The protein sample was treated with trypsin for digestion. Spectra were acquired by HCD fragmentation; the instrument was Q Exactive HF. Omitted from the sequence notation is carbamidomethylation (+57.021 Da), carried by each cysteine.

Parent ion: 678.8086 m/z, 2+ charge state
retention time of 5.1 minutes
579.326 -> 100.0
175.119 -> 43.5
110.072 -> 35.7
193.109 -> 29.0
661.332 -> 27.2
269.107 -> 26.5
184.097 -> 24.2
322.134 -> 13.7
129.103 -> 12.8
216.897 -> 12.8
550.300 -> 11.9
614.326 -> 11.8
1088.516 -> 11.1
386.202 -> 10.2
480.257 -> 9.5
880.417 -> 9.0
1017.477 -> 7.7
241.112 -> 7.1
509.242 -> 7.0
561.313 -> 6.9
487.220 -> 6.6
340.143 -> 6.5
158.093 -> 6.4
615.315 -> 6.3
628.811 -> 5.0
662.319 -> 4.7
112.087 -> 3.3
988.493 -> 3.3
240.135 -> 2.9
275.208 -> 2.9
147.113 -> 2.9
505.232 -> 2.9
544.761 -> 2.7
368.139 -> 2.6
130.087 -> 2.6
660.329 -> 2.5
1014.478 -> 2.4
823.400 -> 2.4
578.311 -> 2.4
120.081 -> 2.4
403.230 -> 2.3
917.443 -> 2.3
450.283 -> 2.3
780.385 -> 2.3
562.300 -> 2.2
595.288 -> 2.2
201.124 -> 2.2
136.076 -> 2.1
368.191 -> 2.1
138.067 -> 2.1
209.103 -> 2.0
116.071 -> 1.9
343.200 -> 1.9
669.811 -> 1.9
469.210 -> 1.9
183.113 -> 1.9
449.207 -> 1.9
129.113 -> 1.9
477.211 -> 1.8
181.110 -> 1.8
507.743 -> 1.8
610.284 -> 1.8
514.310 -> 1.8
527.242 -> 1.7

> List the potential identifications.
HMAHGK(succ)DFASR (prob. 0.90)

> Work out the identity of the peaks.
175.12 = y1; 110.07 = imm(H); 269.11 = b2; 322.13 = b3-H2O; 1088.52 = y9; 480.26 = y4; 880.42 = y7; 1017.48 = y8; 241.11 = a2; 509.24 = y8^2; 340.14 = b3; 158.09 = y1-NH3; 112.09 = imm(R-NH3); 544.76 = y9^2; 823.40 = y6; 120.08 = imm(F); 595.29 = y5; 669.81 = precursor-H2O^2; 129.11 = imm(R); 610.28 = y10^2